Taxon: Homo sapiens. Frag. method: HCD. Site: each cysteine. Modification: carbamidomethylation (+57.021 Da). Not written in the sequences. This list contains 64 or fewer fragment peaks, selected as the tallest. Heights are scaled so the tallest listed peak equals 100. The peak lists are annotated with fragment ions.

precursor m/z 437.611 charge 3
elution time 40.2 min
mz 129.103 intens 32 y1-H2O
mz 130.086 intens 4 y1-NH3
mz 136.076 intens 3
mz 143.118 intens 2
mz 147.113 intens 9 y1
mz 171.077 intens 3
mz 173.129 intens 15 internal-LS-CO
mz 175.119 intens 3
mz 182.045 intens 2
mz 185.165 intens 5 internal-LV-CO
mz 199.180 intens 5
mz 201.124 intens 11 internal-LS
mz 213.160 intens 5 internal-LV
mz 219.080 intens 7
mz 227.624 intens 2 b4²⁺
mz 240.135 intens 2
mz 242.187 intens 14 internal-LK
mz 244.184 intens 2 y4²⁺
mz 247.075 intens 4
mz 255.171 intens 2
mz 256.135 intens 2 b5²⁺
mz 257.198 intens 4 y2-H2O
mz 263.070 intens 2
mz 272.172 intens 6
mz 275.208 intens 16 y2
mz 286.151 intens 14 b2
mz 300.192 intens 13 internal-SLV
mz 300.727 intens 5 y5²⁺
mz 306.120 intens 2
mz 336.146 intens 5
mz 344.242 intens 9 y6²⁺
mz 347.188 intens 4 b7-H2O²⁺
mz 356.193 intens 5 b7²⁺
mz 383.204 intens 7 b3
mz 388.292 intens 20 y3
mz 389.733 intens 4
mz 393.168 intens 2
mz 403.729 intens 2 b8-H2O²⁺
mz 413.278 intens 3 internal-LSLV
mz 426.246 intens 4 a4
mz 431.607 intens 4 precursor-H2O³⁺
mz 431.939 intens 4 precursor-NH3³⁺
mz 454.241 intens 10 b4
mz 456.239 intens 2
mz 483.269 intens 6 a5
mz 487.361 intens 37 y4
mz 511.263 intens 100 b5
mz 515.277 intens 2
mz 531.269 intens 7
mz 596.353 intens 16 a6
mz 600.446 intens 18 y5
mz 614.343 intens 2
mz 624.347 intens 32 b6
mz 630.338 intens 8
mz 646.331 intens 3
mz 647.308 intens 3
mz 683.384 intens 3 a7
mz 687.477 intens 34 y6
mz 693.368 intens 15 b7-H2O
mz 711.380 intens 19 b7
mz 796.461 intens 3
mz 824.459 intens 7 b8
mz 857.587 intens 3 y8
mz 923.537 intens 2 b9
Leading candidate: REPAGLSLVLKK
Assignment confidence: 99%
Competing matches: none found
Elemental formula: C59H107N17O16 | Calculated monoisotopic mass: 1309.8082 Da | Share of listed intensity explained: 86% | Taxon: Homo sapiens | Neutral mass: 1309.811 Da | Residues the ladder does not order: R1-E2